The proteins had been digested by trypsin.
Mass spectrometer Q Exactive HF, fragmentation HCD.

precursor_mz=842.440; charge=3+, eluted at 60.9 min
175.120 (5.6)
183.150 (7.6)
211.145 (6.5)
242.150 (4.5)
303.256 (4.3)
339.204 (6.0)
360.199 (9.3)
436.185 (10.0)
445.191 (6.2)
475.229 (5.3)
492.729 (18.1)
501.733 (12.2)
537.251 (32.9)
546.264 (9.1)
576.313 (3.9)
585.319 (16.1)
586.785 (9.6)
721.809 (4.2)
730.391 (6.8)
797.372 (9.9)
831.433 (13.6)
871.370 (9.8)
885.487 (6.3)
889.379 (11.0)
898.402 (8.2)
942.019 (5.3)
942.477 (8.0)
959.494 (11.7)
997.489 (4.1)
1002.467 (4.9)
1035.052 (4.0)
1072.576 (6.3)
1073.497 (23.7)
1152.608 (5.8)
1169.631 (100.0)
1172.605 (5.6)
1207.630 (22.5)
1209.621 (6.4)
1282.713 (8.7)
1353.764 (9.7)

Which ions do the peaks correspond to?
y1+ at 175.120, internal-LP-CO at 183.150, internal-LP at 211.145, internal-LQ at 242.150, internal-PLQ at 339.204, y3+ at 360.199, y4+ at 475.229, y5+ at 546.264, y10-H2O++ at 576.313, y10++ at 585.319, y6+ at 730.391, y7+ at 831.433, b9-H2O+ at 871.370, b9+ at 889.379, y8-NH3+ at 942.477, y8+ at 959.494, b10+ at 1002.467, y9+ at 1072.576, b11+ at 1073.497, y10-NH3+ at 1152.608, y10+ at 1169.631, y11+ at 1282.713, y12+ at 1353.764

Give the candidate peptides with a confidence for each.
MPSESAAQSLAVALPLQTK[+56.0262]ADANR - 0.90